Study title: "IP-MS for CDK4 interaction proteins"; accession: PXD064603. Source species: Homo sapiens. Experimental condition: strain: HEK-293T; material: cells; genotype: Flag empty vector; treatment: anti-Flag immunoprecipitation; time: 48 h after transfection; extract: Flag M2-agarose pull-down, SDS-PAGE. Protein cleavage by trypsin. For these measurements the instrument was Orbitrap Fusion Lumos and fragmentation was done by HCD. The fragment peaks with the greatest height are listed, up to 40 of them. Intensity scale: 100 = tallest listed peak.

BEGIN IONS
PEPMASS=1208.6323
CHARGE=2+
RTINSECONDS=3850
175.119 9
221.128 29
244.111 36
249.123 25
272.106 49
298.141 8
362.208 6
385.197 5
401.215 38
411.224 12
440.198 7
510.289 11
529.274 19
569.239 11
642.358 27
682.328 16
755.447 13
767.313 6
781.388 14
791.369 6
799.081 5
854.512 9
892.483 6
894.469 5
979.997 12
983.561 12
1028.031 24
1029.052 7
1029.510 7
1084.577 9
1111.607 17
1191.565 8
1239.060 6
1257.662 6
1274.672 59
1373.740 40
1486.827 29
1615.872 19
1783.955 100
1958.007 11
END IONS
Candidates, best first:
1. TFLPC[Propionamide]PAELVYQEVILQPER (prob. 90%)
Modifications: propionamide on C5
Formula: C111H174N26O32S
Error: -0.3 ppm
Source protein: StAR-related lipid transfer protein 3 (STARD3, Q14849)
Position in protein: 287-306
Residues whose order the peaks leave open: T1-F2, P6-A7, P18-E19
Peak identities: 175.119 = y1, 401.215 = y3, 529.274 = y4, 642.358 = y5, 755.447 = y6, 854.512 = y7, 983.561 = y8, 1111.607 = y9, 1274.672 = y10, 1373.740 = y11, 1486.827 = y12, 1615.872 = y13, 1783.955 = y15, 892.483 = y15^2+, 1958.007 = y16, 1028.031 = y17^2+, 1084.577 = y18^2+, 249.123 = b2, 362.208 = b3, 1257.662 = y10-NH3, 221.128 = a2, 244.111 = internal-PC[Propionamide]-CO, 272.106 = internal-PC[Propionamide], 298.141 = internal-PAE, 411.224 = internal-PAEL, 440.198 = internal-PC[Propionamide]PA, 510.289 = internal-PAELV, 569.239 = internal-PC[Propionamide]PAE, 682.328 = internal-PC[Propionamide]PAEL